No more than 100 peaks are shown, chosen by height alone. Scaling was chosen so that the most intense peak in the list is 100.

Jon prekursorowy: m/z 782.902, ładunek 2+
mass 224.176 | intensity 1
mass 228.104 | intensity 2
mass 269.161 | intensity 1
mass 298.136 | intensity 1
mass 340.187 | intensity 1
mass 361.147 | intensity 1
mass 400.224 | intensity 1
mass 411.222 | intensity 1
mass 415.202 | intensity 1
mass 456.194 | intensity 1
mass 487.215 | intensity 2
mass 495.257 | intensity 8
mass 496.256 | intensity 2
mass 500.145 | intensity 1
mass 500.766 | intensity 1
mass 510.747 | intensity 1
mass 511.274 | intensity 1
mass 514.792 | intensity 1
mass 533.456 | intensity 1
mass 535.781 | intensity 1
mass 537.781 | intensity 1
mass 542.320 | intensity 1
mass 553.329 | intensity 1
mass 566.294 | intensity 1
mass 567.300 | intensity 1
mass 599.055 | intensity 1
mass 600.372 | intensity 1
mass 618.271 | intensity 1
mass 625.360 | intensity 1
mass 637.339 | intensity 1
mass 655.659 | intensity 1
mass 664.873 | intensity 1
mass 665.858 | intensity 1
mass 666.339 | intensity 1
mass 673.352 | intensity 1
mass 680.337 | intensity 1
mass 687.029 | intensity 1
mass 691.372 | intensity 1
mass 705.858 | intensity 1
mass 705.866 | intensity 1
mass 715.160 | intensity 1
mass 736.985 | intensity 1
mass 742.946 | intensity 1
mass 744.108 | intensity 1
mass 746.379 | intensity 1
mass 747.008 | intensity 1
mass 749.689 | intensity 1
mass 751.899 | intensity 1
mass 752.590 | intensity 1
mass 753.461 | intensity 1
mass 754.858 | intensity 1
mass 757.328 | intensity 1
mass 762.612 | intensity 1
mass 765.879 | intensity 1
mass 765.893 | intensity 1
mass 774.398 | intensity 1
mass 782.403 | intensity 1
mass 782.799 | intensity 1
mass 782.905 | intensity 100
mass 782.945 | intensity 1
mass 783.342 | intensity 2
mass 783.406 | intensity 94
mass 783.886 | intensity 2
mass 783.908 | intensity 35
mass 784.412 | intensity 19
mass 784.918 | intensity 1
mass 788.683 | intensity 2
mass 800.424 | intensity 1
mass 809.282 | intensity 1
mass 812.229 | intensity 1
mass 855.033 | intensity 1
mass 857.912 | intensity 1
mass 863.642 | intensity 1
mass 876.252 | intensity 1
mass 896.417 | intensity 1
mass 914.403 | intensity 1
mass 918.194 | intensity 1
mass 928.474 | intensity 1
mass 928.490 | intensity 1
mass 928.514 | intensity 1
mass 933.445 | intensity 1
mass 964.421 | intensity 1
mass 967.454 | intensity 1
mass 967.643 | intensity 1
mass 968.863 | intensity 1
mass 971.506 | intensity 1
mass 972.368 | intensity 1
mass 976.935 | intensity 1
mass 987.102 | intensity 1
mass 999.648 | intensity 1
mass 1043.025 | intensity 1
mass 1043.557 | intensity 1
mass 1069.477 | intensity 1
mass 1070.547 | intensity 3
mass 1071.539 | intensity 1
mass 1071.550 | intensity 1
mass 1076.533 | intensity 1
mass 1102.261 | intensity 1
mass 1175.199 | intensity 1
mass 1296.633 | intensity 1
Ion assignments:
y2 +IH 269.161
y4 +PE 495.257
y5 +A 566.294
y6 +A 637.339
b7^2+ 400.224
b8 +E 928.474
b10 +AA 1070.547
b10^2+ 535.781
b12 +PE 1296.633
parent-17^2+ 774.398
parent^2+ 782.905
internal PEI 340.187
internal APEI 411.222
y5 isotope 567.300
parent^2+ isotope 783.406
parent^2+ 2nd isotope 783.908
parent^2+ 3rd isotope 784.412
b10 isotope 1071.550
Call: GLRTIEEEAAPEIH, 99%
Calculated monoisotopic mass: 1563.7893 Da; Cleavages seen: 5 of 13; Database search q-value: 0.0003; Taxon: Mus musculus

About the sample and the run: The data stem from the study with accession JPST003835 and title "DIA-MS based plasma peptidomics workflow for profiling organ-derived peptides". Species: Mus musculus. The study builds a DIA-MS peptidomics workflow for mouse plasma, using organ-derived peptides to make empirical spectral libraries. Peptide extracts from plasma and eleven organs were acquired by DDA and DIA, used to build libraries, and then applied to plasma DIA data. Sample details: material: muscle; extract: endogenous peptide extract. No protease step here; the peptides were measured undigested. Spectra from timsTOF HT.